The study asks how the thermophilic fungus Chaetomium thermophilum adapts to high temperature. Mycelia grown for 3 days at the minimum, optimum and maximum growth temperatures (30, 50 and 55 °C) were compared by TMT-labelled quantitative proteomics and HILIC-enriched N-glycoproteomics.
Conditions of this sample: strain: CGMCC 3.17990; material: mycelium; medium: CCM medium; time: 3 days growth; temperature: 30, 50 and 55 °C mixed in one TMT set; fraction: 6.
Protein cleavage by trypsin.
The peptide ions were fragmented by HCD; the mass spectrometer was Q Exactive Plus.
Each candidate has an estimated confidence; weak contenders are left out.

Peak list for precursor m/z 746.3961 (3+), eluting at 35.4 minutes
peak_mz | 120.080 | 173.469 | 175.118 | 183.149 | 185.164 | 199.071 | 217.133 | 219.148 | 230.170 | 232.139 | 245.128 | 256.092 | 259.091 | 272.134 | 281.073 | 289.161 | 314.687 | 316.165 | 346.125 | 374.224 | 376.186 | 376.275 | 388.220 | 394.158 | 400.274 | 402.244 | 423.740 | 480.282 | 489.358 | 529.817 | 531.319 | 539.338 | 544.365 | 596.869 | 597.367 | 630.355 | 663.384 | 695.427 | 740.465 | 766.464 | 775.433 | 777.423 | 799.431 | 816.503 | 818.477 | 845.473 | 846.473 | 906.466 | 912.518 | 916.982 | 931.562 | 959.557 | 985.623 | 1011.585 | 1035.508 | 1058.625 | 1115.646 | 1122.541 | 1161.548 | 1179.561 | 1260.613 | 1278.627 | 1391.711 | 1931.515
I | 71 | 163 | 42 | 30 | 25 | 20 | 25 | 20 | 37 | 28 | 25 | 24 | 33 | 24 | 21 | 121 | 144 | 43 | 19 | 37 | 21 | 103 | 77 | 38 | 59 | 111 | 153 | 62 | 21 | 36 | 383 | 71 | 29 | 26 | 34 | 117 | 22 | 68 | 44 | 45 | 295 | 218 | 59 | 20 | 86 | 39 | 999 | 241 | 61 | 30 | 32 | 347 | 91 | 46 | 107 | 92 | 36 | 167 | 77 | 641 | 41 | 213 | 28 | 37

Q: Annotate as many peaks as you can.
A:
ion	m/z
y1	175.118
y2	232.139
y3	289.161
y4	402.244
y6	630.355
y7	777.423
y8	906.466
y9	1035.508
y10	1122.541
y11	1179.561
y12	1278.627
y13	1391.711
b2	400.274
b3	531.319
b5	775.433
b6	846.473
b7	959.557
b8	1058.625
b9	1115.646
y3-NH3	272.134
y11-H2O	1161.548
y12-H2O	1260.613
a6	818.477
a7	931.562
internal-PF-CO	217.133
internal-PF	245.128
internal-EE	259.091
internal-PFA	316.165
internal-SEE	346.125
internal-EFV	376.186
imm F	120.080
whole tag	230.170

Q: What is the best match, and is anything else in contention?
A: (+229.16)-GLMPFAIVGSEEFVEIGGR
Posterior probability: 99%

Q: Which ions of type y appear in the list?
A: y1, y2, y3, y4, y6, y7, y8, y9, y10, y11, y12 and y13.

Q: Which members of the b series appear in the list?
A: b2, b3, b5, b6, b7, b8 and b9.

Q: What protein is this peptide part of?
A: Septin-type G domain-containing protein (CTHT_0011000, G0S0R8, Chaetomium thermophilum), residues 219 to 237.